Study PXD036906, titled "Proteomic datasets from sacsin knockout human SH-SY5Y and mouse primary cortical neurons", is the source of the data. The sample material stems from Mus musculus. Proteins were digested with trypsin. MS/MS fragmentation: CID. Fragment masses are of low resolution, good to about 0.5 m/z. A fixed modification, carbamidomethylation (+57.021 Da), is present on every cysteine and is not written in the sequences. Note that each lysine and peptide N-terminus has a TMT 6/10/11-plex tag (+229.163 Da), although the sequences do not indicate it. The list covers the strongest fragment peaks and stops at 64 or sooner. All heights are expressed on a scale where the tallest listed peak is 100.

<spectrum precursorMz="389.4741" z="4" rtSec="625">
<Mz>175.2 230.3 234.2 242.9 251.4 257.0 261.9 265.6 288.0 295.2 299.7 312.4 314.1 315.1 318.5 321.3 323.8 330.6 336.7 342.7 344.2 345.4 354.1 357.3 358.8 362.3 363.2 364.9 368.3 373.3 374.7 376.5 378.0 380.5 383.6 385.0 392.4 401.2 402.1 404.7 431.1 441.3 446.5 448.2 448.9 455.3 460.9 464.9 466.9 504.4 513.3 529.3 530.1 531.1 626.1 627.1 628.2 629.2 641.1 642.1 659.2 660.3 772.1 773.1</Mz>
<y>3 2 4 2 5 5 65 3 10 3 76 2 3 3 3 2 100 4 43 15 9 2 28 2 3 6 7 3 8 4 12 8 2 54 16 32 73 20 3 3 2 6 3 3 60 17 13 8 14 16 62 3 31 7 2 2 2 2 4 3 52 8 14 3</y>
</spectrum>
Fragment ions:
* 323.8 = y4 2+
* 392.4 = y5 2+ +H
* 261.9 = y5 3+
* 448.9 = y6 2+ +L
* 299.7 = y6 3+
* 513.3 = y7 2+ +E
* 342.7 = y7 3+
* 344.2 = b1 +N
* 401.2 = b2 +G
* 530.1 = b3 +E
* 659.2 = b4 +E
* 772.1 = b5 +L
* 455.3 = b6 2+ +H
* 460.9 = b9 3+ +GGK
* 504.4 = y7-H2O 2+
* 385.0 = precursor-H2O 4+
* 402.1 = b2 13C
* 531.1 = b3 13C
* 660.3 = b4 13C
* 773.1 = b5 13C
Proposed sequence: NGEELHGGKR, 99%
Molecular formula: C60[13C]8H113N19[15N]2O20; Monoisotopic mass: 1553.8680 Da; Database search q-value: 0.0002; From protein: Vacuolar protein sorting-associated protein 35 (Vps35, Q9EQH3); Location: 686-695; Organism: Mus musculus; Order not fixed by the main ion series: G7-K9